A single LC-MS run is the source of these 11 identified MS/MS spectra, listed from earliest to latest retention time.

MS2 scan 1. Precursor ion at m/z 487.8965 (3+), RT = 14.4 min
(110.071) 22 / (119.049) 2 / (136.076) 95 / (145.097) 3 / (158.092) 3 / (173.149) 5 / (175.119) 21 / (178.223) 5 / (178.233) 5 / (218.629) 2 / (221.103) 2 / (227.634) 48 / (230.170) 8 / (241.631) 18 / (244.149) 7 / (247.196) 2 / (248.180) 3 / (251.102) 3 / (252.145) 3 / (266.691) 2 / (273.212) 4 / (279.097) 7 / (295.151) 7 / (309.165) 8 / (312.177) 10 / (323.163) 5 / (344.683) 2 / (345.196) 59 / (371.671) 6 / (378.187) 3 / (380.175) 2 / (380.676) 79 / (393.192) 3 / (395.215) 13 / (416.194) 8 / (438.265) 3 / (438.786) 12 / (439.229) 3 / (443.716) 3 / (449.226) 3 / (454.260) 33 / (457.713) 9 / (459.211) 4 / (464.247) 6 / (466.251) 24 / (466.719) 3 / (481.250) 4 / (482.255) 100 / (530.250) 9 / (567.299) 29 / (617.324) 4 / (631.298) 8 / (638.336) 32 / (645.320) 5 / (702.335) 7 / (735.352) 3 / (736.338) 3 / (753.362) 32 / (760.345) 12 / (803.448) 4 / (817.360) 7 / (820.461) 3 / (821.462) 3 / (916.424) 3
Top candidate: (+229.16)-DHYDATAM(+15.99)HR
Probability: 99%
PTMs: a TMT 6/10/11-plex tag on the N-terminus and oxidation on M8; Monoisotopic mass: 1460.6670 Da; Intensity explained: 81%; Backbone bonds with an ion: 9 of 9; Organism: Rattus norvegicus
Peaks accounted for:
(110.071) 22 "immonium H" / (119.049) 2 "?" / (136.076) 95 "immonium Y" / (145.097) 3 "?" / (158.092) 3 "y1-17" / (173.149) 5 "?" / (175.119) 21 "y1" / (178.223) 5 "?" / (178.233) 5 "?" / (218.629) 2 "?" / (221.103) 2 "?" / (227.634) 48 "?" / (230.170) 8 "cleaved tag" / (241.631) 18 "b2^2" / (244.149) 7 "?" / (247.196) 2 "?" / (248.180) 3 "?" / (251.102) 3 "internal YD-28" / (252.145) 3 "?" / (266.691) 2 "?" / (273.212) 4 "?" / (279.097) 7 "internal YD" / (295.151) 7 "y2-17" / (309.165) 8 "?" / (312.177) 10 "y2" / (323.163) 5 "b3^2" / (344.683) 2 "?" / (345.196) 59 "b1" / (371.671) 6 "b4-18^2" / (378.187) 3 "?" / (380.175) 2 "?" / (380.676) 79 "b4^2" / (393.192) 3 "?" / (395.215) 13 "y3-64" / (416.194) 8 "b5^2" / (438.265) 3 "?" / (438.786) 12 "?" / (439.229) 3 "?" / (443.716) 3 "?" / (449.226) 3 "?" / (454.260) 33 "a2" / (457.713) 9 "b6-18^2" / (459.211) 4 "y3" / (464.247) 6 "b2-18" / (466.251) 24 "y4-64" / (466.719) 3 "b6^2" / (481.250) 4 "?" / (482.255) 100 "b2" / (530.250) 9 "y4" / (567.299) 29 "y5-64" / (617.324) 4 "a3" / (631.298) 8 "y5" / (638.336) 32 "y6-64" / (645.320) 5 "b3" / (702.335) 7 "y6" / (735.352) 3 "?" / (736.338) 3 "?" / (753.362) 32 "y7-64" / (760.345) 12 "b4" / (803.448) 4 "?" / (817.360) 7 "y7" / (820.461) 3 "?" / (821.462) 3 "?" / (916.424) 3 "y8-64"

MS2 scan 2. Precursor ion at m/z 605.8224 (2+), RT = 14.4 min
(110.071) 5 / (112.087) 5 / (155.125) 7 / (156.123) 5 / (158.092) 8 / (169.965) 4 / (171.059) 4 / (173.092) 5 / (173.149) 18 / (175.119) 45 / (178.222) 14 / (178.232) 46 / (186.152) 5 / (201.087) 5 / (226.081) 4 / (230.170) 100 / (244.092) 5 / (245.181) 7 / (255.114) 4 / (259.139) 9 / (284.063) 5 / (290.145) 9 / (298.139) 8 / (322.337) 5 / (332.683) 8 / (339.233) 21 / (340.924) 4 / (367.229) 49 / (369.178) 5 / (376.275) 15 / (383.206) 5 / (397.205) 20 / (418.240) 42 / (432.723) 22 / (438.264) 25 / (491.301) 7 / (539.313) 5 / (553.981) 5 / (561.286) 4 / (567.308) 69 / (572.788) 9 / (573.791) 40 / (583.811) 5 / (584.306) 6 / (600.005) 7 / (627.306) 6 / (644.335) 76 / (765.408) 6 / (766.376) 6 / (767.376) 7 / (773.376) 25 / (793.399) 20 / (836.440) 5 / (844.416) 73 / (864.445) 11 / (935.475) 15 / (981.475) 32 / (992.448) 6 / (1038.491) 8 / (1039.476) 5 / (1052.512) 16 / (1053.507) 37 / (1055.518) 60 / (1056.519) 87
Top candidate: (+229.16)-HAEPEAATR
Probability: 99%
PTMs: a TMT 6/10/11-plex tag on the N-terminus; Monoisotopic mass: 1209.6305 Da; Intensity explained: 57%; Backbone bonds with an ion: 8 of 8; Organism: Rattus norvegicus
Peaks accounted for:
(110.071) 5 "immonium H" / (112.087) 5 "immonium R-17" / (155.125) 7 "?" / (156.123) 5 "?" / (158.092) 8 "y1-17" / (169.965) 4 "?" / (171.059) 4 "?" / (173.092) 5 "internal AT" / (173.149) 18 "?" / (175.119) 45 "y1" / (178.222) 14 "?" / (178.232) 46 "?" / (186.152) 5 "?" / (201.087) 5 "internal AE" / (226.081) 4 "?" / (230.170) 100 "cleaved tag" / (244.092) 5 "?" / (245.181) 7 "?" / (255.114) 4 "?" / (259.139) 9 "y2-17" / (284.063) 5 "?" / (290.145) 9 "?" / (298.139) 8 "internal AEP" / (322.337) 5 "?" / (332.683) 8 "b4^2" / (339.233) 21 "a1" / (340.924) 4 "?" / (367.229) 49 "b1" / (369.178) 5 "internal PEAA" / (376.275) 15 "?" / (383.206) 5 "?" / (397.205) 20 "b5^2" / (418.240) 42 "y4" / (432.723) 22 "b6^2" / (438.264) 25 "b2" / (491.301) 7 "?" / (539.313) 5 "a3" / (553.981) 5 "?" / (561.286) 4 "?" / (567.308) 69 "b3" / (572.788) 9 "?" / (573.791) 40 "?" / (583.811) 5 "?" / (584.306) 6 "?" / (600.005) 7 "?" / (627.306) 6 "y6-17" / (644.335) 76 "y6" / (765.408) 6 "a5" / (766.376) 6 "?" / (767.376) 7 "?" / (773.376) 25 "y7" / (793.399) 20 "b5" / (836.440) 5 "a6" / (844.416) 73 "y8" / (864.445) 11 "b6" / (935.475) 15 "b7" / (981.475) 32 "?" / (992.448) 6 "?" / (1038.491) 8 "?" / (1039.476) 5 "?" / (1052.512) 16 "?" / (1053.507) 37 "?" / (1055.518) 60 "?" / (1056.519) 87 "?"

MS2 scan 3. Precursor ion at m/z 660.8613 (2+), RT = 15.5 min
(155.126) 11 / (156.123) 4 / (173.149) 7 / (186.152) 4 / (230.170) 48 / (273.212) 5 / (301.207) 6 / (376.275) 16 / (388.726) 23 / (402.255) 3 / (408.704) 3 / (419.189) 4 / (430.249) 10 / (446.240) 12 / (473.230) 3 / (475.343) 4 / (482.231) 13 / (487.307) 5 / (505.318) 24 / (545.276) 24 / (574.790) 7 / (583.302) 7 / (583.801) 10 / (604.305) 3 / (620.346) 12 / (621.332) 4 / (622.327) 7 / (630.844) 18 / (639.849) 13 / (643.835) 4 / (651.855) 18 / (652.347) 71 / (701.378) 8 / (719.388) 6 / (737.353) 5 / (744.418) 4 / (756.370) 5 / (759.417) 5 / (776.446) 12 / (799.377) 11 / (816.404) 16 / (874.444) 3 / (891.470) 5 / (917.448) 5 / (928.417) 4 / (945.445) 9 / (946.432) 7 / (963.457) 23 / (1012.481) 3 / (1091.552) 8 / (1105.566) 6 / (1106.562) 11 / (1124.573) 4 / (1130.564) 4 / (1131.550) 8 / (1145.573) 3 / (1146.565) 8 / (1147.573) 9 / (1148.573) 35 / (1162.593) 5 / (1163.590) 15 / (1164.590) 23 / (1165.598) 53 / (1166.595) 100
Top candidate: (+229.16)-AEDRDEK(+229.16)
Probability: 99%
PTMs: a TMT 6/10/11-plex tag on the N-terminus and a TMT 6/10/11-plex tag on K7; Monoisotopic mass: 1319.7087 Da; Intensity explained: 44%; Backbone bonds with an ion: 6 of 6; Organism: Rattus norvegicus
Peaks accounted for:
(155.126) 11 "?" / (156.123) 4 "?" / (173.149) 7 "?" / (186.152) 4 "?" / (230.170) 48 "cleaved tag" / (273.212) 5 "a1" / (301.207) 6 "b1" / (376.275) 16 "y1" / (388.726) 23 "y4^2" / (402.255) 3 "a2" / (408.704) 3 "b5^2" / (419.189) 4 "?" / (430.249) 10 "b2" / (446.240) 12 "y5^2" / (473.230) 3 "b6^2" / (475.343) 4 "?" / (482.231) 13 "?" / (487.307) 5 "y2-18" / (505.318) 24 "y2" / (545.276) 24 "b3" / (574.790) 7 "?" / (583.302) 7 "?" / (583.801) 10 "?" / (604.305) 3 "?" / (620.346) 12 "y3" / (621.332) 4 "?" / (622.327) 7 "?" / (630.844) 18 "?" / (639.849) 13 "?" / (643.835) 4 "?" / (651.855) 18 "precursor-18^2" / (652.347) 71 "precursor-17^2" / (701.378) 8 "b4" / (719.388) 6 "?" / (737.353) 5 "?" / (744.418) 4 "?" / (756.370) 5 "?" / (759.417) 5 "y4-17" / (776.446) 12 "y4" / (799.377) 11 "b5-17" / (816.404) 16 "b5" / (874.444) 3 "y5-17" / (891.470) 5 "y5" / (917.448) 5 "a6" / (928.417) 4 "b6-17" / (945.445) 9 "b6" / (946.432) 7 "?" / (963.457) 23 "?" / (1012.481) 3 "?" / (1091.552) 8 "?" / (1105.566) 6 "?" / (1106.562) 11 "?" / (1124.573) 4 "?" / (1130.564) 4 "?" / (1131.550) 8 "?" / (1145.573) 3 "?" / (1146.565) 8 "?" / (1147.573) 9 "?" / (1148.573) 35 "?" / (1162.593) 5 "?" / (1163.590) 15 "?" / (1164.590) 23 "?" / (1165.598) 53 "?" / (1166.595) 100 "?"

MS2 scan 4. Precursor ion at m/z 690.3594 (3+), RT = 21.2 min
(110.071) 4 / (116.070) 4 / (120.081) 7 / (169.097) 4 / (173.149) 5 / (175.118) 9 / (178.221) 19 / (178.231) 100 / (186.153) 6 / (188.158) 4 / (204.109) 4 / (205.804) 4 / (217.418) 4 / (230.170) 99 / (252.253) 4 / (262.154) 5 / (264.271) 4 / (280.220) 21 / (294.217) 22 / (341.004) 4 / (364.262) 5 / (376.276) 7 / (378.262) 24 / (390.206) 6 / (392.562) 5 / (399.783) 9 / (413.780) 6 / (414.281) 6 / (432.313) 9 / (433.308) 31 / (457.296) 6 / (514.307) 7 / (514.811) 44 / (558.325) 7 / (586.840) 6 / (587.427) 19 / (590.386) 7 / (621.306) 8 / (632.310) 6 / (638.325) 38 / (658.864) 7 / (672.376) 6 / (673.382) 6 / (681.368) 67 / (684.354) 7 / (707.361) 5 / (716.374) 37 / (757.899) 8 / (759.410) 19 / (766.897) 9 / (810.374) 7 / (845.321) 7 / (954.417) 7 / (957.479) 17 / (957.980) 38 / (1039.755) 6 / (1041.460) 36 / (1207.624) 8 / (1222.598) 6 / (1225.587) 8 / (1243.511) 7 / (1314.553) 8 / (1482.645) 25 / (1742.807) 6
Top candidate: (+229.16)-K(+229.16)PAASDSGSGDTFQSR
Probability: 99%
PTMs: a TMT 6/10/11-plex tag on the N-terminus and a TMT 6/10/11-plex tag on K1; Monoisotopic mass: 2068.0591 Da; Intensity explained: 50%; Backbone bonds with an ion: 14 of 15
Peaks accounted for:
(110.071) 4 "?" / (116.070) 4 "?" / (120.081) 7 "immonium F" / (169.097) 4 "?" / (173.149) 5 "?" / (175.118) 9 "y1" / (178.221) 19 "?" / (178.231) 100 "?" / (186.153) 6 "?" / (188.158) 4 "?" / (204.109) 4 "?" / (205.804) 4 "?" / (217.418) 4 "?" / (230.170) 99 "cleaved tag" / (252.253) 4 "?" / (262.154) 5 "y2" / (264.271) 4 "?" / (280.220) 21 "?" / (294.217) 22 "b1^2" / (341.004) 4 "?" / (364.262) 5 "?" / (376.276) 7 "?" / (378.262) 24 "b3^2" / (390.206) 6 "y3" / (392.562) 5 "?" / (399.783) 9 "?" / (413.780) 6 "b4^2" / (414.281) 6 "b4^2 iso1" / (432.313) 9 "?" / (433.308) 31 "?" / (457.296) 6 "b5^2" / (514.307) 7 "?" / (514.811) 44 "b6^2" / (558.325) 7 "b7^2" / (586.840) 6 "b8^2" / (587.427) 19 "b1" / (590.386) 7 "?" / (621.306) 8 "y5-17" / (632.310) 6 "?" / (638.325) 38 "y5" / (658.864) 7 "b10^2" / (672.376) 6 "?" / (673.382) 6 "?" / (681.368) 67 "?" / (684.354) 7 "precursor-18^3" / (707.361) 5 "?" / (716.374) 37 "b11^2" / (757.899) 8 "b12-18^2" / (759.410) 19 "?" / (766.897) 9 "b12^2" / (810.374) 7 "y7" / (845.321) 7 "?" / (954.417) 7 "y9" / (957.479) 17 "?" / (957.980) 38 "?" / (1039.755) 6 "?" / (1041.460) 36 "y10" / (1207.624) 8 "?" / (1222.598) 6 "?" / (1225.587) 8 "?" / (1243.511) 7 "y12" / (1314.553) 8 "y13" / (1482.645) 25 "y15" / (1742.807) 6 "?"

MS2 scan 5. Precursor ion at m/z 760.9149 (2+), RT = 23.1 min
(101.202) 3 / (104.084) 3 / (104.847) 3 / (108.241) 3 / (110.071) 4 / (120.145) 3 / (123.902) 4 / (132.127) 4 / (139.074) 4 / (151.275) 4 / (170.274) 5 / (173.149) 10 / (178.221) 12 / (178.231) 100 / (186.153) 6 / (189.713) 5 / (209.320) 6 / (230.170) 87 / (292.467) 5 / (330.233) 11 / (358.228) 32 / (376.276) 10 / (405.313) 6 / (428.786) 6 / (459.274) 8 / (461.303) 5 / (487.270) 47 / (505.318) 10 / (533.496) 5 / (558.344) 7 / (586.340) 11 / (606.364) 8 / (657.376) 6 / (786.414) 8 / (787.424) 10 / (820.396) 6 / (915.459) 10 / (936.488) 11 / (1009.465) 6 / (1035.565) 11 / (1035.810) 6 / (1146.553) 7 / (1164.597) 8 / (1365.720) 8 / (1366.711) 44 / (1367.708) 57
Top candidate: (+229.16)-QEVAEETEK(+229.16)
Probability: 99%
PTMs: a TMT 6/10/11-plex tag on the N-terminus and a TMT 6/10/11-plex tag on K9; Monoisotopic mass: 1519.8135 Da; Intensity explained: 40%; Backbone bonds with an ion: 8 of 8; Organism: Rattus norvegicus
Peaks accounted for:
(101.202) 3 "?" / (104.084) 3 "?" / (104.847) 3 "?" / (108.241) 3 "?" / (110.071) 4 "?" / (120.145) 3 "?" / (123.902) 4 "?" / (132.127) 4 "?" / (139.074) 4 "?" / (151.275) 4 "?" / (170.274) 5 "?" / (173.149) 10 "?" / (178.221) 12 "?" / (178.231) 100 "?" / (186.153) 6 "?" / (189.713) 5 "?" / (209.320) 6 "?" / (230.170) 87 "cleaved tag" / (292.467) 5 "?" / (330.233) 11 "a1" / (358.228) 32 "b1" / (376.276) 10 "y1" / (405.313) 6 "?" / (428.786) 6 "?" / (459.274) 8 "a2" / (461.303) 5 "?" / (487.270) 47 "b2" / (505.318) 10 "y2" / (533.496) 5 "?" / (558.344) 7 "a3" / (586.340) 11 "b3" / (606.364) 8 "y3" / (657.376) 6 "b4" / (786.414) 8 "b5" / (787.424) 10 "?" / (820.396) 6 "?" / (915.459) 10 "b6" / (936.488) 11 "?" / (1009.465) 6 "?" / (1035.565) 11 "?" / (1035.810) 6 "?" / (1146.553) 7 "?" / (1164.597) 8 "?" / (1365.720) 8 "?" / (1366.711) 44 "?" / (1367.708) 57 "?"

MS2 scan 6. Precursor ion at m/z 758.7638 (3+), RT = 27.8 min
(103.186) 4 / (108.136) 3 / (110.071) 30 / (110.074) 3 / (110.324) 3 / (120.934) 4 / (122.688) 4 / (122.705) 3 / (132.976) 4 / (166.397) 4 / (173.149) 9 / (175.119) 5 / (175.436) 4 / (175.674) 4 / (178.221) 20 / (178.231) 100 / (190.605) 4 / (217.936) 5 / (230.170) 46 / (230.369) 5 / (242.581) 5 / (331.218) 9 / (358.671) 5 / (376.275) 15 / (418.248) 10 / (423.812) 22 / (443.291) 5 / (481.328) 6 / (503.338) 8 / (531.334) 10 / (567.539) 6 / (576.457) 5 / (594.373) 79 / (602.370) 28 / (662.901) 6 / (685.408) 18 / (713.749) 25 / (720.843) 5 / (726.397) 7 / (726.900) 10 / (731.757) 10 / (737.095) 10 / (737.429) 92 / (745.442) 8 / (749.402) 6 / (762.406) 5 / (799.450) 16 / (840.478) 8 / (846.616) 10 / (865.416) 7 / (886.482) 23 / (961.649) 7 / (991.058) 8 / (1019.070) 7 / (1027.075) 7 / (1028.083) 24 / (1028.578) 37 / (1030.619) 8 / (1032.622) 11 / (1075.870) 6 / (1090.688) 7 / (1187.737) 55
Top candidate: (+229.16)-TSLAM(+15.99)NSHPEDLK(+229.16)K(+229.16)
Probability: 99%
PTMs: a TMT 6/10/11-plex tag on the N-terminus, oxidation on M5, a TMT 6/10/11-plex tag on K13 and a TMT 6/10/11-plex tag on K14; Monoisotopic mass: 2273.2658 Da; Intensity explained: 55%; Backbone bonds with an ion: 11 of 13
Peaks accounted for:
(103.186) 4 "?" / (108.136) 3 "?" / (110.071) 30 "immonium H" / (110.074) 3 "?" / (110.324) 3 "?" / (120.934) 4 "?" / (122.688) 4 "?" / (122.705) 3 "?" / (132.976) 4 "?" / (166.397) 4 "?" / (173.149) 9 "?" / (175.119) 5 "?" / (175.436) 4 "?" / (175.674) 4 "?" / (178.221) 20 "?" / (178.231) 100 "?" / (190.605) 4 "?" / (217.936) 5 "?" / (230.170) 46 "cleaved tag" / (230.369) 5 "?" / (242.581) 5 "?" / (331.218) 9 "b1" / (358.671) 5 "?" / (376.275) 15 "y1" / (418.248) 10 "b2" / (423.812) 22 "y3^2" / (443.291) 5 "?" / (481.328) 6 "y4^2" / (503.338) 8 "a3" / (531.334) 10 "b3" / (567.539) 6 "?" / (576.457) 5 "?" / (594.373) 79 "y6^2" / (602.370) 28 "b4" / (662.901) 6 "y7^2" / (685.408) 18 "b5-64" / (713.749) 25 "?" / (720.843) 5 "?" / (726.397) 7 "?" / (726.900) 10 "?" / (731.757) 10 "?" / (737.095) 10 "?" / (737.429) 92 "precursor-64^3" / (745.442) 8 "?" / (749.402) 6 "b5" / (762.406) 5 "?" / (799.450) 16 "b6-64" / (840.478) 8 "?" / (846.616) 10 "y3" / (865.416) 7 "?" / (886.482) 23 "b7-64" / (961.649) 7 "y4" / (991.058) 8 "?" / (1019.070) 7 "?" / (1027.075) 7 "?" / (1028.083) 24 "?" / (1028.578) 37 "?" / (1030.619) 8 "?" / (1032.622) 11 "?" / (1075.870) 6 "?" / (1090.688) 7 "y5" / (1187.737) 55 "y6"

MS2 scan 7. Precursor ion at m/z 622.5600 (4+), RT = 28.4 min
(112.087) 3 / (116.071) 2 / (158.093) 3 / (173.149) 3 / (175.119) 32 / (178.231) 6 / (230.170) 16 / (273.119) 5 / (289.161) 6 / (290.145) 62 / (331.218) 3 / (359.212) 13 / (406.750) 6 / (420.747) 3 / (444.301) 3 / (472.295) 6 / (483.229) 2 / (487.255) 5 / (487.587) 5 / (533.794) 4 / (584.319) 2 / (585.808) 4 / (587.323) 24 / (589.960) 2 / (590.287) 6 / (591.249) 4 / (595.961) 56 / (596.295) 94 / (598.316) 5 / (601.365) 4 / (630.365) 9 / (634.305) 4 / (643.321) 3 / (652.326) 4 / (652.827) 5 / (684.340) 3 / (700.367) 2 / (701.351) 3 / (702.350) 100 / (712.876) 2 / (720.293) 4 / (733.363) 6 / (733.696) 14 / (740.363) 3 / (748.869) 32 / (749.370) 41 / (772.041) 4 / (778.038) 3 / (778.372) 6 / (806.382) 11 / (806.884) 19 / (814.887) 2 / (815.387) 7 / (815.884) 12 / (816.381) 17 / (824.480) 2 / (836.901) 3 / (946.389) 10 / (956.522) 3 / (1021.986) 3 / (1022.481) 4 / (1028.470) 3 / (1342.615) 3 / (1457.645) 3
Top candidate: (+229.16)-EIDDPNDRK(+229.16)PEEWDDR
Probability: 99%
PTMs: a TMT 6/10/11-plex tag on the N-terminus and a TMT 6/10/11-plex tag on K9; Monoisotopic mass: 2486.2079 Da; Intensity explained: 67%; Backbone bonds with an ion: 11 of 15; Organism: Rattus norvegicus
Peaks accounted for:
(112.087) 3 "immonium R-17" / (116.071) 2 "?" / (158.093) 3 "y1-17" / (173.149) 3 "?" / (175.119) 32 "y1" / (178.231) 6 "?" / (230.170) 16 "cleaved tag" / (273.119) 5 "y2-17" / (289.161) 6 "?" / (290.145) 62 "y2" / (331.218) 3 "a1" / (359.212) 13 "b1" / (406.750) 6 "?" / (420.747) 3 "?" / (444.301) 3 "a2" / (472.295) 6 "b2" / (483.229) 2 "internal PNDR" / (487.255) 5 "y9^3" / (487.587) 5 "y9^3 iso1" / (533.794) 4 "?" / (584.319) 2 "?" / (585.808) 4 "?" / (587.323) 24 "b3" / (589.960) 2 "?" / (590.287) 6 "?" / (591.249) 4 "y4" / (595.961) 56 "y12^3" / (596.295) 94 "y12^3 iso1" / (598.316) 5 "?" / (601.365) 4 "?" / (630.365) 9 "?" / (634.305) 4 "y13^3" / (643.321) 3 "y8-18^2" / (652.326) 4 "y8^2" / (652.827) 5 "y8^2 iso1" / (684.340) 3 "b4-18" / (700.367) 2 "?" / (701.351) 3 "?" / (702.350) 100 "b4" / (712.876) 2 "?" / (720.293) 4 "y5" / (733.363) 6 "b14^3" / (733.696) 14 "b14^3 iso1" / (740.363) 3 "?" / (748.869) 32 "?" / (749.370) 41 "?" / (772.041) 4 "?" / (778.038) 3 "?" / (778.372) 6 "?" / (806.382) 11 "?" / (806.884) 19 "?" / (814.887) 2 "?" / (815.387) 7 "?" / (815.884) 12 "?" / (816.381) 17 "?" / (824.480) 2 "?" / (836.901) 3 "?" / (946.389) 10 "y7" / (956.522) 3 "?" / (1021.986) 3 "?" / (1022.481) 4 "?" / (1028.470) 3 "b7" / (1342.615) 3 "?" / (1457.645) 3 "?"

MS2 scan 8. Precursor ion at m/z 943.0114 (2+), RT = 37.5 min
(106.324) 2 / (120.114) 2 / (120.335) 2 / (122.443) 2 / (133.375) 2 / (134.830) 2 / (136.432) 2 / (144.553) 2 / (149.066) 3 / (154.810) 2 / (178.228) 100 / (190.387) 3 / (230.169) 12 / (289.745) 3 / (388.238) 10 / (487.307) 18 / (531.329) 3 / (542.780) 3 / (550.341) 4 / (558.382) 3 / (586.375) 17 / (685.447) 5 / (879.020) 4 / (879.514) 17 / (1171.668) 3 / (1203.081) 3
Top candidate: (+229.16)-GTVVVLNM(+15.99)M(+15.99)ESSK(+229.16)
Probability: 90%
PTMs: a TMT 6/10/11-plex tag on the N-terminus, oxidation on M8, oxidation on M9 and a TMT 6/10/11-plex tag on K13; Monoisotopic mass: 1884.0102 Da; Intensity explained: 30%; Backbone bonds with an ion: 5 of 12; Organism: Rattus norvegicus
Peaks accounted for:
(106.324) 2 "?" / (120.114) 2 "?" / (120.335) 2 "?" / (122.443) 2 "?" / (133.375) 2 "?" / (134.830) 2 "?" / (136.432) 2 "?" / (144.553) 2 "?" / (149.066) 3 "?" / (154.810) 2 "?" / (178.228) 100 "?" / (190.387) 3 "?" / (230.169) 12 "cleaved tag" / (289.745) 3 "?" / (388.238) 10 "b2" / (487.307) 18 "b3" / (531.329) 3 "?" / (542.780) 3 "?" / (550.341) 4 "y3" / (558.382) 3 "a4" / (586.375) 17 "b4" / (685.447) 5 "b5" / (879.020) 4 "?" / (879.514) 17 "?" / (1171.668) 3 "?" / (1203.081) 3 "?"

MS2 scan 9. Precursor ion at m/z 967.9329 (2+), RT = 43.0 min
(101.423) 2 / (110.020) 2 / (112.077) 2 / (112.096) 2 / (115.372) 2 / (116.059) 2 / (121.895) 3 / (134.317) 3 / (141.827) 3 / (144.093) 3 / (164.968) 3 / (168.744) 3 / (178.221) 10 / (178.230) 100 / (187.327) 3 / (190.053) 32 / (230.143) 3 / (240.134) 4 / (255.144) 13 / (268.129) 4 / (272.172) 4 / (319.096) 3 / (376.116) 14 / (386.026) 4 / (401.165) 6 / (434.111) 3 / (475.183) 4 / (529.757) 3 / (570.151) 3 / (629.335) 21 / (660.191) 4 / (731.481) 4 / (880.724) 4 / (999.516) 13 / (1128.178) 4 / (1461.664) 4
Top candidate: (+42.01)-M(+15.99)EGVDC(+57.02)SVALADAAAGSPR
Probability: 90%
PTMs: acetylation on the N-terminus, oxidation on M1 and carbamidomethylation on C6; Monoisotopic mass: 1933.8510 Da; Intensity explained: 37%; Backbone bonds with an ion: 7 of 18; Organism: Rattus norvegicus
Peaks accounted for:
(101.423) 2 "?" / (110.020) 2 "?" / (112.077) 2 "?" / (112.096) 2 "?" / (115.372) 2 "?" / (116.059) 2 "?" / (121.895) 3 "?" / (134.317) 3 "?" / (141.827) 3 "?" / (144.093) 3 "?" / (164.968) 3 "?" / (168.744) 3 "?" / (178.221) 10 "?" / (178.230) 100 "?" / (187.327) 3 "?" / (190.053) 32 "b1" / (230.143) 3 "?" / (240.134) 4 "?" / (255.144) 13 "y2-17" / (268.129) 4 "?" / (272.172) 4 "y2" / (319.096) 3 "b2" / (376.116) 14 "b3" / (386.026) 4 "?" / (401.165) 6 "internal EGVD" / (434.111) 3 "?" / (475.183) 4 "b4" / (529.757) 3 "?" / (570.151) 3 "?" / (629.335) 21 "y7" / (660.191) 4 "?" / (731.481) 4 "?" / (880.724) 4 "?" / (999.516) 13 "y11" / (1128.178) 4 "?" / (1461.664) 4 "?"

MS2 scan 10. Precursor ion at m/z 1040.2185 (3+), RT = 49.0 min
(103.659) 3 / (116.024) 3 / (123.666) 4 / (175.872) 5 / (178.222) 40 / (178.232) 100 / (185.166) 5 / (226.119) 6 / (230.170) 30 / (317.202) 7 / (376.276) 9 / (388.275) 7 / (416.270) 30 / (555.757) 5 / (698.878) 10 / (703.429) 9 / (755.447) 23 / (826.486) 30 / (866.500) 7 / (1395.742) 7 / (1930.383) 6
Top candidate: (+229.16)-SVPLEAPSSVGTGSPQPPSFTYAQQK(+229.16)
Probability: 90%
PTMs: a TMT 6/10/11-plex tag on the N-terminus and a TMT 6/10/11-plex tag on K26; Monoisotopic mass: 3117.6388 Da; Intensity explained: 46%; Backbone bonds with an ion: 8 of 25; Organism: Rattus norvegicus
Peaks accounted for:
(103.659) 3 "?" / (116.024) 3 "?" / (123.666) 4 "?" / (175.872) 5 "?" / (178.222) 40 "?" / (178.232) 100 "?" / (185.166) 5 "?" / (226.119) 6 "?" / (230.170) 30 "cleaved tag" / (317.202) 7 "b1" / (376.276) 9 "y1" / (388.275) 7 "a2" / (416.270) 30 "b2" / (555.757) 5 "?" / (698.878) 10 "?" / (703.429) 9 "y4" / (755.447) 23 "b5" / (826.486) 30 "b6" / (866.500) 7 "y5" / (1395.742) 7 "y10" / (1930.383) 6 "?"

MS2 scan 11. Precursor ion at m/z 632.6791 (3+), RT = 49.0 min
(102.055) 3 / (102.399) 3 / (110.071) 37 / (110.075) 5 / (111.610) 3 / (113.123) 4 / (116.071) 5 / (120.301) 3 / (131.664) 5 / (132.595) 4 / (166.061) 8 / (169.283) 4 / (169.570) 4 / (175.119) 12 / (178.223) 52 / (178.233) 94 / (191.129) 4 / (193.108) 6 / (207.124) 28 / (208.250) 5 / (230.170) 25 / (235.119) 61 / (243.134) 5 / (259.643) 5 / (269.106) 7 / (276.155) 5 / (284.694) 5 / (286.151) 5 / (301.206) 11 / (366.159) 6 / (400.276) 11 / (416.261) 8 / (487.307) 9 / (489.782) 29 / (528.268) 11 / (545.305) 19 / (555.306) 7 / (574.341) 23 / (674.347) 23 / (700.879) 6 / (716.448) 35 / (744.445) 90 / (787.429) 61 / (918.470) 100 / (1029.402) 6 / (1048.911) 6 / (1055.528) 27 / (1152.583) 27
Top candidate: (+229.16)-AVSSGLPHMIEELQR
Probability: 99%
PTMs: a TMT 6/10/11-plex tag on the N-terminus; Monoisotopic mass: 1895.0138 Da; Intensity explained: 74%; Backbone bonds with an ion: 12 of 14
Peaks accounted for:
(102.055) 3 "immonium E" / (102.399) 3 "?" / (110.071) 37 "immonium H" / (110.075) 5 "?" / (111.610) 3 "?" / (113.123) 4 "?" / (116.071) 5 "?" / (120.301) 3 "?" / (131.664) 5 "?" / (132.595) 4 "?" / (166.061) 8 "?" / (169.283) 4 "?" / (169.570) 4 "?" / (175.119) 12 "y1" / (178.223) 52 "?" / (178.233) 94 "?" / (191.129) 4 "?" / (193.108) 6 "?" / (207.124) 28 "internal PH-28" / (208.250) 5 "?" / (230.170) 25 "cleaved tag" / (235.119) 61 "internal PH" / (243.134) 5 "internal IE" / (259.643) 5 "?" / (269.106) 7 "internal HM" / (276.155) 5 "?" / (284.694) 5 "?" / (286.151) 5 "y2-17" / (301.206) 11 "b1" / (366.159) 6 "internal PHM" / (400.276) 11 "b2" / (416.261) 8 "y3" / (487.307) 9 "b3" / (489.782) 29 "b8^2" / (528.268) 11 "y8^2" / (545.305) 19 "y4" / (555.306) 7 "b9^2" / (574.341) 23 "b4" / (674.347) 23 "y5" / (700.879) 6 "?" / (716.448) 35 "a6" / (744.445) 90 "b6" / (787.429) 61 "y6" / (918.470) 100 "y7" / (1029.402) 6 "?" / (1048.911) 6 "?" / (1055.528) 27 "y8" / (1152.583) 27 "y9"

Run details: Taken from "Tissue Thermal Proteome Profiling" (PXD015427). In terms of species, the sample is from Rattus norvegicus. The digest was prepared with trypsin. Acquisition details: instrument Q Exactive, fragmentation HCD.